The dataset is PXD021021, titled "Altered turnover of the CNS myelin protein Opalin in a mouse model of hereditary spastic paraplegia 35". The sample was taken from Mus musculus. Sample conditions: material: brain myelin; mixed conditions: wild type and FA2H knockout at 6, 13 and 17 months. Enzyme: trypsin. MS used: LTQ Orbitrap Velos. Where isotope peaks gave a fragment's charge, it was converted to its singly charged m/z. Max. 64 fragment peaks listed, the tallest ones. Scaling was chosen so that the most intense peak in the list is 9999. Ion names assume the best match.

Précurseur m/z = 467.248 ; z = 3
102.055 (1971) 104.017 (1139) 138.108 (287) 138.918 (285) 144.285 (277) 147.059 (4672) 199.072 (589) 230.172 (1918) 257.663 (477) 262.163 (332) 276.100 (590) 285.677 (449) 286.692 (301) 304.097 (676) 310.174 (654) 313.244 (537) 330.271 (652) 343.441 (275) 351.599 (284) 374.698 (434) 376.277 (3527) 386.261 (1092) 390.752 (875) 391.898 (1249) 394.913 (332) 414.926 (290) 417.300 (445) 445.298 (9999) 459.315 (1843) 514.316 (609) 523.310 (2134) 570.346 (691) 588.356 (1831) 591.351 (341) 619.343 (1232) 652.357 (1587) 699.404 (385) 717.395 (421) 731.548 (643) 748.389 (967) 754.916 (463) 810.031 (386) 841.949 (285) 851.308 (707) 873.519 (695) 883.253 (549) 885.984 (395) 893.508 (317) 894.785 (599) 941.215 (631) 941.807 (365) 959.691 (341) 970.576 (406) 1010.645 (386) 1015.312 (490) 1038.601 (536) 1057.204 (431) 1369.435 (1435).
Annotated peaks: {"376.277": "y1+", "523.310": "y2+", "262.163": "y2++", "652.357": "y3+", "445.298": "b2+", "619.343": "b3+", "310.174": "b3++", "748.389": "b4+", "374.698": "b4++", "459.315": "y2-CH4SO+", "588.356": "y3-CH4SO+", "417.300": "a2+", "591.351": "a3+", "102.055": "imm. E", "230.172": "cleaved tag"}
Top hit: SK(tmt)C(pam)EEM(ox)K(tmt)
Conf.: strong, 95%
Modified residues: a TMT 6/10/11-plex tag on K2, propionamide on C3, oxidation on M6 and a TMT 6/10/11-plex tag on K7
Molecular formula: C52[13C]8H104N12[15N]2O19S2
Intensity explained: 52%
Cleavages seen: 5 of 6
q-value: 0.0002
Measured neutral mass: 1398.722 Da